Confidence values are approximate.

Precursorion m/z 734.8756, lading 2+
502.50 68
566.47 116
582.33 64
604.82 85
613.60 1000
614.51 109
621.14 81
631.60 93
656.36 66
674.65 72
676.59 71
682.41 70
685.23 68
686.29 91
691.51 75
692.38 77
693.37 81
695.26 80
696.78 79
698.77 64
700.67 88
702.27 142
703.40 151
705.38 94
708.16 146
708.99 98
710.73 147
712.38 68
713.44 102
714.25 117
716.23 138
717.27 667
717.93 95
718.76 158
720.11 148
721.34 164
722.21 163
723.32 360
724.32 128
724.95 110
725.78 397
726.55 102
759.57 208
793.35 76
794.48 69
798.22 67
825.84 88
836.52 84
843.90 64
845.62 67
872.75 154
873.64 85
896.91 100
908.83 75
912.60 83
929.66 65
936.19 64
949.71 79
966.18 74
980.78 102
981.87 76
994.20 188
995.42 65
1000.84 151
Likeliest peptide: ENPQQLQELVDR
Certainty: strong
Other possibilities: none
Modifications: none
Formula: C61H101N19O23
Precursor error: +3.3 ppm
Matched intensity: 28%
Backbone bonds with an ion: 6 of 11
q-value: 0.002
Order not fixed by the main ion series: E1-N2, P3-Q4, L9-R12
Fragment matches: 502.50 -> y4; 613.60 -> y10^2+; 631.60 -> y5; 710.73 -> b6; 725.78 -> p-H2O^2+; 759.57 -> y6; 872.75 -> y7; 873.64 -> y7 M+1; 949.71 -> b8-H2O; 1000.84 -> y8

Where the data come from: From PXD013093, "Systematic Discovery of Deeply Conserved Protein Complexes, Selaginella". This one is from Selaginella moellendorffii. Sample conditions: run type: fraction series; material: green tissue; extract: native protein extract, size exclusion chromatography; fraction: SEC fraction 12. Protease: trypsin. The mass spectrometer used for acquisition was Orbitrap Fusion Lumos. Fragments were measured at unit resolution, so match them within 0.5 m/z.